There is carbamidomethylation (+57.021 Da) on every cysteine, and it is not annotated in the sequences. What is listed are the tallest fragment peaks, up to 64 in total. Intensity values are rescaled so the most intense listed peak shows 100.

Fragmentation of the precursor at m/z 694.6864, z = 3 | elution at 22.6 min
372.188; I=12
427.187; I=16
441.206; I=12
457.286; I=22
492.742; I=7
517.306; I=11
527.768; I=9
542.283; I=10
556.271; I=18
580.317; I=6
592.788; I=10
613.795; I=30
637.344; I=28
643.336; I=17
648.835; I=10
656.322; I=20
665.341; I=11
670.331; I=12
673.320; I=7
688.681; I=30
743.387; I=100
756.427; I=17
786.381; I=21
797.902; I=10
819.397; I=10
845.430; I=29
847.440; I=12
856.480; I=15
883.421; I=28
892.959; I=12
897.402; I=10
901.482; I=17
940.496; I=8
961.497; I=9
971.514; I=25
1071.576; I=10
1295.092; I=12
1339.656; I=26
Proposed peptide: GDGQDKGKPEVDLPEAEIGK
Confidence: fairly confident
Observed mass: 2081.037 Da
Residues the ladder does not order: G1-K8, E10-V11, P14-E15, A16-K20
Fragment assignments:
372.188; I=12 = internal QDK
427.187; I=16 = internal PEAE
441.206; I=12 = n/a
457.286; I=22 = n/a
492.742; I=7 = n/a
517.306; I=11 = y5
527.768; I=9 = n/a
542.283; I=10 = n/a
556.271; I=18 = b11²⁺
580.317; I=6 = n/a
592.788; I=10 = n/a
613.795; I=30 = b12²⁺
637.344; I=28 = n/a
643.336; I=17 = n/a
648.835; I=10 = y12²⁺
656.322; I=20 = n/a
665.341; I=11 = n/a
670.331; I=12 = b13²⁺
673.320; I=7 = n/a
688.681; I=30 = parent-H2O³⁺
743.387; I=100 = y7
756.427; I=17 = n/a
786.381; I=21 = b8
797.902; I=10 = n/a
819.397; I=10 = n/a
845.430; I=29 = n/a
847.440; I=12 = n/a
856.480; I=15 = y8
883.421; I=28 = b9
892.959; I=12 = n/a
897.402; I=10 = n/a
901.482; I=17 = n/a
940.496; I=8 = n/a
961.497; I=9 = n/a
971.514; I=25 = y9
1071.576; I=10 = n/a
1295.092; I=12 = n/a
1339.656; I=26 = b13

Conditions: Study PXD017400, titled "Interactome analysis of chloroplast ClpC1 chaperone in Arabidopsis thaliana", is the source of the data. Sample organism: Arabidopsis thaliana. Conditions of this sample: material: rosette leaf, StrepTactin affinity eluate. Proteins were cut into peptides with trypsin. The mass spectrometer used for acquisition was Q Exactive.